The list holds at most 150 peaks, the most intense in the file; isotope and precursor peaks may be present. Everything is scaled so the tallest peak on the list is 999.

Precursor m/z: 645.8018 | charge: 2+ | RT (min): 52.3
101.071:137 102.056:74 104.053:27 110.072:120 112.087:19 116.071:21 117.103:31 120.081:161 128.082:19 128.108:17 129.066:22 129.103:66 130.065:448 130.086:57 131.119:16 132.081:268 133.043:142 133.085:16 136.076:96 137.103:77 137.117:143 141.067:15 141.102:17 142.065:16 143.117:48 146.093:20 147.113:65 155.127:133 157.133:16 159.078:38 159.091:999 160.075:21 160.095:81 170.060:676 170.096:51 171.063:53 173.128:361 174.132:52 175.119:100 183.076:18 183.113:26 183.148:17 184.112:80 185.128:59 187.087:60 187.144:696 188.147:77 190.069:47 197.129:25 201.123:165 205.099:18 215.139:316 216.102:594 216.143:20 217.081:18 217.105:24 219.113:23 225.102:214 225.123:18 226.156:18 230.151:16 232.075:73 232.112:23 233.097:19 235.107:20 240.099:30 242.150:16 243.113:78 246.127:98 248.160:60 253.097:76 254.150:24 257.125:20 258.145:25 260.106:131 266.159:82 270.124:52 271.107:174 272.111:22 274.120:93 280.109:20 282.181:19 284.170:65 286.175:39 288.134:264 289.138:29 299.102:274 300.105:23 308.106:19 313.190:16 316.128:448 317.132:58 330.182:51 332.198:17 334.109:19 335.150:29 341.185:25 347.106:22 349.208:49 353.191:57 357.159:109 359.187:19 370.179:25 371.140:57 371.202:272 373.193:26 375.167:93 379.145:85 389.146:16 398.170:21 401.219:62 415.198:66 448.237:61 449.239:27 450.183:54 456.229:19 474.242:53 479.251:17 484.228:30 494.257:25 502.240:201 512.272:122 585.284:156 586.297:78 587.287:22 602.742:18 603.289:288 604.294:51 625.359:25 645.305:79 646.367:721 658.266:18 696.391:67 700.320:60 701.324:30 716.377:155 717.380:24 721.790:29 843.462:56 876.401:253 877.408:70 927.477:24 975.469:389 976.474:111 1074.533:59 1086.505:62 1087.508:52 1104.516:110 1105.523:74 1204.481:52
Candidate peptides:
#1 WEVC[Carbamidomethyl]LTMSEK[Label:13C(6)15N(2)]	99%
Modified residues: carbamidomethylation on C4 and a heavy SILAC label on K10; Precursor error: +1.2 ppm; Precursor neutral mass: 1289.589 Da
What each peak is: 102.056 [imm E], 104.053 [imm M], 133.043 [imm C(cam)], 137.117 [y1-H2O], 155.127 [y1], 159.091 [imm W], 160.095 [imm W iso1], 266.159 [y2-H2O], 284.170 [y2], 288.134 [a2], 289.138 [a2 iso1], 316.128 [b2], 317.132 [b2 iso1], 353.191 [y3-H2O], 357.159 [internal C[Carbamidomethyl]LT-H2O], 371.140 [internal EVC[Carbamidomethyl]-H2O], 371.202 [y3], 373.193 [internal VC[Carbamidomethyl]L], 375.167 [internal C[Carbamidomethyl]LT], 389.146 [internal EVC[Carbamidomethyl]], 415.198 [b3], 484.228 [y4-H2O], 502.240 [y4], 585.284 [y5-H2O], 603.289 [y5], 604.294 [y5 iso1], 716.377 [y6], 717.380 [y6 iso1], 876.401 [y7], 877.408 [y7 iso1], 975.469 [y8], 976.474 [y8 iso1], 1086.505 [y9-H2O], 1087.508 [y9-H2O iso1], 1104.516 [y9], 1105.523 [y9 iso1]

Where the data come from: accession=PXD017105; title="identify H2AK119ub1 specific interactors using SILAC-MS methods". Organism(s): Homo sapiens. SILAC-labelled 293T nuclear extract; pull-down with biotinylated H2A or H2AK119ub1 mononucleosomes on streptavidin beads; light and heavy eluates combined, in-gel digested; nano-LC-MS/MS on Easy nLC 1000 with Q Exactive. Experimental condition: strain: HEK293T; material: nuclear extract pull-down; extract: mononucleosome pull-down, in-gel digest; bait: H2AK119ub1 mononucleosome and unmodified H2A mononucleosome mixed. The proteins were cleaved with trypsin. Instrument and fragmentation method: Q Exactive, HCD.